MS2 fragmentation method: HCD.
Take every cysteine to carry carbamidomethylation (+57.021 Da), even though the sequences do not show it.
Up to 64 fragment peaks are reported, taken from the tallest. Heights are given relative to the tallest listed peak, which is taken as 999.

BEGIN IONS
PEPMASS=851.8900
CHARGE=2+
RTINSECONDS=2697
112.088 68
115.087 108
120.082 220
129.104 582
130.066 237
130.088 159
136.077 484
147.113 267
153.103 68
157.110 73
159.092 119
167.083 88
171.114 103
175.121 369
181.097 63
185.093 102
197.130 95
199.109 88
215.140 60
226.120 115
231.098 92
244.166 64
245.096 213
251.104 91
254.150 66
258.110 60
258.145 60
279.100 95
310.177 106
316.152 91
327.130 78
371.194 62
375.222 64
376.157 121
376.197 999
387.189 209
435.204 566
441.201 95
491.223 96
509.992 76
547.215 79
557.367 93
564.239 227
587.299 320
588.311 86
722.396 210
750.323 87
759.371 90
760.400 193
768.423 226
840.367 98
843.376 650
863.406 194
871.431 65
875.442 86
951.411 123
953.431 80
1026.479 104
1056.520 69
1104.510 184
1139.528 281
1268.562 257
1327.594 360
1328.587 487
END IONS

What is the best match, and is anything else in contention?
RYDEWIYWDSNR [secure, 99%]

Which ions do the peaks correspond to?
immonium R-17 at 112.088 | immonium Y at 136.077 | y(1)-18 at 157.110 | immonium W at 159.092 | y(1) at 175.121 | internal YD-28 at 251.104 | internal YD at 279.100 | y(3) at 376.197 | b(3) at 435.204 | y(4) at 491.223 | b(4)-17 at 547.215 | b(4) at 564.239 | b(5) at 750.323 | y(6) at 840.367 | parent-17^2+ at 843.376 | b(6) at 863.406 | y(7) at 953.431 | b(7) at 1026.479 | y(8) at 1139.528 | y(9) at 1268.562 | b(9) at 1327.594 | b(9) 13C at 1328.587

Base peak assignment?
What appears at m/z 376.197 is y(3), namely the last 3 residues (SNR), charge 1+.

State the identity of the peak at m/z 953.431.
m/z 953.431, ion y(7), the last 7 residues (IYWDSNR), charge 1+.